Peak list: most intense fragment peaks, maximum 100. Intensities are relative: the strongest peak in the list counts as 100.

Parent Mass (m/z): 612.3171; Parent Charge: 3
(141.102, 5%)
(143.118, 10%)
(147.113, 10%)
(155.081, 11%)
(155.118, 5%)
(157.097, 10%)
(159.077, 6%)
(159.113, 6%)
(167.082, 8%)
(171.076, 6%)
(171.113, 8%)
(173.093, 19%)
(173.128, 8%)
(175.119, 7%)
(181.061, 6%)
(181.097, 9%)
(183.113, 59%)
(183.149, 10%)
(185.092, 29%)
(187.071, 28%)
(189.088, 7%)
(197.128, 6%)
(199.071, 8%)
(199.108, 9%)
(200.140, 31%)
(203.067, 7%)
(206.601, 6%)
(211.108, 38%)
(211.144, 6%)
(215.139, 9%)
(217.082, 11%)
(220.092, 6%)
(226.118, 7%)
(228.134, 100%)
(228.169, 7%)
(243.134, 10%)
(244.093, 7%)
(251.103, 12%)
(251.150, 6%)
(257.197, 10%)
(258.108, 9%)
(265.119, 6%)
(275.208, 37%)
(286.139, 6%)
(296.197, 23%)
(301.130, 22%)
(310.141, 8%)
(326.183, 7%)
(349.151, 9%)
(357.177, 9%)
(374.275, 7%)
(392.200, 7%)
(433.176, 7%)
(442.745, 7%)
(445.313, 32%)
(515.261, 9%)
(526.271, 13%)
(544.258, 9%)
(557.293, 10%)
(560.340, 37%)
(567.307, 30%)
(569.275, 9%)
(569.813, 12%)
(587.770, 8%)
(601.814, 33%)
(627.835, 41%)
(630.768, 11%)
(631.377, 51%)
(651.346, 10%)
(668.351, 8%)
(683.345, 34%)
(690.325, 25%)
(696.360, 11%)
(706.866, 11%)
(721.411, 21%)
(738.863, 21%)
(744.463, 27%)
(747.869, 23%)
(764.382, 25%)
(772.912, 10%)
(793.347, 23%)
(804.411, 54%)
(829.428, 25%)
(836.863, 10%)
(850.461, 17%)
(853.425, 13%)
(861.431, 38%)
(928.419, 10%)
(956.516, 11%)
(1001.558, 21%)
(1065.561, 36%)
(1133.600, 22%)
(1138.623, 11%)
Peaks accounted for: 147.113 = y1, 200.140 = a2, 211.108 = b2-NH3, 228.134 = b2, 257.197 = y2-H2O, 258.108 = internal ADA, 275.208 = y2, 286.139 = internal DAV, 357.177 = internal NLE, 374.275 = y3, 445.313 = y4, 560.340 = y5, 569.813 = y11-CH4SO 2+, 601.814 = y11 2+, 631.377 = y6, 651.346 = y12-CH4SO 2+, 683.345 = y12 2+, 738.863 = y13-H2O 2+, 744.463 = y7, 747.869 = y13 2+, 804.411 = y14 2+, 829.428 = y15-CH4SO 2+, 861.431 = y15 2+, 1001.558 = y10-CH4SO, 1065.561 = y10, 1138.623 = y11-CH4SO
Putative peptide: LNLEYHSSM(ox)IADAVKK 0.99
Monoisotopic mass: 1833.9295 Da; Explained intensity: 47%; Bonds covered: 13 of 15; Source protein: Isocitrate dehydrogenase [NAD] subunit, mitochondrial (Idh3b, Q91VA7); Taxon: Mus musculus; Neutral mass: 1833.929 Da; Stretches of unproven order: S7-M9

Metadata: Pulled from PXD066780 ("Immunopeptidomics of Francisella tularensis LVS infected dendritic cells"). MHC-II (I-Ab) complexes were immunoprecipitated with Y-3P antibody, acid-eluted and cleaned by SCX and C18 solid-phase extraction. Bacterial pellets were lysed in SDC and digested with Lys-C/trypsin. Nano-LC C18 reversed phase with positive-mode HCD DDA on a Q Exactive. No enzymatic digestion preceded the measurement of these peptides. For these measurements the instrument was Q Exactive.